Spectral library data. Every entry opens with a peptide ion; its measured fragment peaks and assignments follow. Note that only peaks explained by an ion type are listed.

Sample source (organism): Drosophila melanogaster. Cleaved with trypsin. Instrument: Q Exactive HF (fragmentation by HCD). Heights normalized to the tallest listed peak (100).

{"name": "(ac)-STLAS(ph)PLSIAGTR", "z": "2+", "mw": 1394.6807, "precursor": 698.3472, "peak_list": {"102.0556": [12.2, "a1"], "175.1184": [37.3, "y1"], "213.0866": [100.0, "b2-H2O"], "231.0971": [42.7, "b2"], "280.1641": [54.2, "int. PLS-H2O"], "298.1757": [15.6, "int. PLS"], "316.1852": [16.5, "a3"], "326.1693": [37.0, "b3-H2O"], "333.1867": [11.0, "y3"], "344.1817": [16.7, "b3"], "404.2282": [31.7, "y4"], "517.3157": [14.5, "y5"], "604.3380": [34.5, "y6"], "814.4738": [49.6, "y8"], "883.4991": [15.6, "y9-H3PO4"], "954.5346": [89.9, "y10-H3PO4"]}}
ID confidence: very high, 99%

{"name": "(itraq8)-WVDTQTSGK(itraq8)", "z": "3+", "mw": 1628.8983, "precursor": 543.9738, "peak_list": {"101.0709": [57.1, "imm. Q"], "305.2073": [69.4, "intact tag"], "451.3131": [87.9, "y1"], "463.2893": [22.3, "a1"], "491.2863": [78.1, "b1"], "508.3342": [100.0, "y2"], "590.3589": [33.0, "b2"], "595.3640": [30.3, "y3"], "696.4099": [23.0, "y4"], "705.3809": [57.2, "b3"]}}
ID confidence: very high, 99%